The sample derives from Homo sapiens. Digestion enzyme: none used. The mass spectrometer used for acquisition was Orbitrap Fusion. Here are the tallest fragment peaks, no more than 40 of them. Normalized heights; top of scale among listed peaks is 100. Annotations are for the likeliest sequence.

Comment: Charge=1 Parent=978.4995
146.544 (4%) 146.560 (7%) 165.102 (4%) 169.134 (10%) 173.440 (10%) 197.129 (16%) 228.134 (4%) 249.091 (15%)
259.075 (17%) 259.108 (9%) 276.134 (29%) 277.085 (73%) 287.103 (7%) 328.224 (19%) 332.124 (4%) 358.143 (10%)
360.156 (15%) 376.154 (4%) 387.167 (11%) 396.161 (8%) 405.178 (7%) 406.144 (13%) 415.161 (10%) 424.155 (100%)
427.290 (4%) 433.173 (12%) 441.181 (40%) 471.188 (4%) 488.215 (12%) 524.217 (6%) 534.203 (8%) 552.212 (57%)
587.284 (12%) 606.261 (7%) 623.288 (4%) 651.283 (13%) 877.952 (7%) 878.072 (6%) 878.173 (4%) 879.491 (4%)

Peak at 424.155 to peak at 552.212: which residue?
Delta = 128.057; match: glutamine (Q) (residue mass 128.059).

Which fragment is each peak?
internal-VP-28 = 169.134, internal-VP = 197.129, internal-QV = 228.134, a2 = 249.091, internal-FQ = 276.134, b2 = 277.085, y3 = 328.224, b3-64 = 360.156, internal-EFQ-18 = 387.167, a3 = 396.161, internal-EFQ = 405.178, b3 = 424.155, y4 = 427.290, b4-64 = 488.215, a4 = 524.217, b4-18 = 534.203, b4 = 552.212, b5-64 = 587.284, a5 = 623.288, b5 = 651.283

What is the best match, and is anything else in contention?
1) M(+15.99)EFQVPVI, 99%

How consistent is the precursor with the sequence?
The error is +3.1 ppm relative to the theoretical m/z of 978.4965.

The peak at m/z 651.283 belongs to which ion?
Peak at m/z 651.283, assigned b5: the first 5 residues (MEFQV), charge 1+.